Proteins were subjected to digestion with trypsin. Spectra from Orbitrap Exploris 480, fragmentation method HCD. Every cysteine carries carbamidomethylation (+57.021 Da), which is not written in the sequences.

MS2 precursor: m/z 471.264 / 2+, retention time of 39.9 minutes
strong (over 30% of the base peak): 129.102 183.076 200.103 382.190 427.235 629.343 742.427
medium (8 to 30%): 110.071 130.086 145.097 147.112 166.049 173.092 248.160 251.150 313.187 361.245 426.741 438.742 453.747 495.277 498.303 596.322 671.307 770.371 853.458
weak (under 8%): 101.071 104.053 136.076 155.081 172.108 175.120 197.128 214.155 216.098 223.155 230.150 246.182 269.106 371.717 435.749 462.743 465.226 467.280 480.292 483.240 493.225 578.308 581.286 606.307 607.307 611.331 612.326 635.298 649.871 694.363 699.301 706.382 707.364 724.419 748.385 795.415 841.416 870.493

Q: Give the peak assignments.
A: y6 742.427, b2 200.103, y5 629.343, b2-NH3 183.076, y7-NH3++ 427.235, y1-H2O 129.102, internal IMH 382.190, y1 147.112, y4 498.303, y7-H2O++ 426.741, y7-NH3 853.458, y2 248.160, H immonium 110.071, y3 361.245, internal IMHL 495.277, b3 313.187, y1-NH3 130.086, internal HL 251.150, a2 172.108, b6 694.363, internal MH 269.106, y6-H2O 724.419, y7++ 435.749, Q immonium 101.071, b5 581.286, internal MHLT 483.240, M immonium 104.053, y6++ 371.717, y7 870.493, internal HL-CO 223.155, y2-H2O 230.150, b7 795.415, y4-H2O 480.292, y5-H2O 611.331

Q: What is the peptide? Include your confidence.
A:
- AQIMHLTK, probability 99%

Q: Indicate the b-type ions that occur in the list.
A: b2, b3, b5, b6 and b7.

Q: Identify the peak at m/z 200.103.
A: The annotation at m/z 200.103 is b2, which stands for the first 2 residues (AQ), charge 1+.

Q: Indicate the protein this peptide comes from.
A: Na(+)-translocating NADH-quinone reductase subunit F (nqrF, Q8A8L2, Bacteroides thetaiotaomicron), residues 300 to 307; the same sequence is also encoded elsewhere (other genes: 2).